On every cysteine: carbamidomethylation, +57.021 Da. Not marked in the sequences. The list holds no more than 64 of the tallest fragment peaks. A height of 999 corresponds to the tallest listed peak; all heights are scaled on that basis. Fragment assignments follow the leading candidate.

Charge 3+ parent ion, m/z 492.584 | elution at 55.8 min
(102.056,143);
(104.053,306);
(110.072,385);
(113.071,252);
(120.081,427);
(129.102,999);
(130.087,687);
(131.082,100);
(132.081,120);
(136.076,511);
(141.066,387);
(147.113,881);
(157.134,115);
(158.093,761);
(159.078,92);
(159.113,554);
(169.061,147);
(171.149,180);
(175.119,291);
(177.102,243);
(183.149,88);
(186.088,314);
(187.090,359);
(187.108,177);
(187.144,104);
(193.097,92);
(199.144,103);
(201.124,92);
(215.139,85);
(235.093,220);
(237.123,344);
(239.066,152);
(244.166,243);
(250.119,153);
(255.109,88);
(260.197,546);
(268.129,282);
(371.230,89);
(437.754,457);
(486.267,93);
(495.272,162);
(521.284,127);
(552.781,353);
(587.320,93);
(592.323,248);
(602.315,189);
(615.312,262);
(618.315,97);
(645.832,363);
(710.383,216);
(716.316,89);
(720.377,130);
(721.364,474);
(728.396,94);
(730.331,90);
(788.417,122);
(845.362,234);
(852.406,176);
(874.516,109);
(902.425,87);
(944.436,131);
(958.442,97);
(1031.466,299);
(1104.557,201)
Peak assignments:
y1 147.11
y2 260.20
y7^2 437.75
y8^2 495.27
y9 1104.56
y9^2 552.78
y10^2 602.32
y11^2 645.83
b2 186.09
y1-H2O 129.10
y1-NH3 130.09
y3-H2O 371.23
y8-H2O^2 486.27
b2-NH3 169.06
b3-H2O 255.11
a2 158.09
E immonium 102.06
Assignment: NASVDDSRLEELK
P(correct): 0.99
Next best: n/a
Molecular formula: C60H102N18O25; Calculated mass: 1474.7264 Da; Bond coverage: 7 of 12; Protein: Ubiquitin-like modifier-activating enzyme 1 (UBA1, P22314); Protein positions: 818-830; Measured neutral mass: 1474.730 Da; Order not fixed by the main ion series: N1-A2, S7-E11

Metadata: The specimen is from Homo sapiens. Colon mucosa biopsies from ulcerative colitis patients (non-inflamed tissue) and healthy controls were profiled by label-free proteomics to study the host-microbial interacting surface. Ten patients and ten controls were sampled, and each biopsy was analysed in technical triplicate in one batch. The sample: material: colon mucosa biopsy (sigmoid); clinical group: ulcerative colitis (non-inflamed tissue); method: nanoLC C18, Q Exactive Plus, positive DDA, label-free. Ion dissociation was performed by HCD.